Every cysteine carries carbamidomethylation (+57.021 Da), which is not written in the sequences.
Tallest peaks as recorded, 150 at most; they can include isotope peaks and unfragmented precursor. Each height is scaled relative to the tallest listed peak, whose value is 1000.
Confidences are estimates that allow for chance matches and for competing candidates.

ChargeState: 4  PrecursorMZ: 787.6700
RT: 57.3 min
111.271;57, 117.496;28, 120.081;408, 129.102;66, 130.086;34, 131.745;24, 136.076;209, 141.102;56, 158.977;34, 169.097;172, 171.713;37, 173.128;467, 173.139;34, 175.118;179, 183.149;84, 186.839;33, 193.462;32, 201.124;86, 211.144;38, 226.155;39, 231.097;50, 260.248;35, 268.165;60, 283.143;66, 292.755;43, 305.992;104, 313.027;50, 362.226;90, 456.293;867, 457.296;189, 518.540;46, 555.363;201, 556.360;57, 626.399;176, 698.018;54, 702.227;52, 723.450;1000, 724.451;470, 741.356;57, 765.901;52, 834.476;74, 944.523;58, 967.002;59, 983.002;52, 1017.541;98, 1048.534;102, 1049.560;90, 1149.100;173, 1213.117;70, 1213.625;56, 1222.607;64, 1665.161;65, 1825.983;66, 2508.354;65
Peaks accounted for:
imm. F: 120.081
imm. Y: 136.076
internal PA-CO: 141.102
internal PA: 169.097
a(2): 173.128
y(1): 175.118
internal PL-CO: 183.149
b(2): 201.124
internal PL: 211.144
internal PK: 226.155
internal PAV: 268.165
y(7)++: 362.226
y(4): 456.293
y(4) M+1: 457.296
y(5): 555.363
y(6): 626.399
y(7): 723.450
y(7) M+1: 724.451
b(18)++: 1017.541
b(21)++: 1213.117
b(21)++ M+1: 1213.625
Proposed peptide: SIYFSSPKGHLTRLGLEFFDQ[+0.9840]PAVPLAR (confidence 0.80) or SIYFSSPKGHLTRLGLEFFDQPAVPLAR as its M+1 isotope (confidence 0.05)
Deamidation and a 13C precursor both add about 1 Da.
Protein: DNA-3-methyladenine glycosylase (MPG, P29372)
Taxon: Homo sapiens
Neutral mass: 3146.651 Da

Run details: Biological source: Homo sapiens. Proteins were digested with trypsin. The data were collected using HCD fragmentation.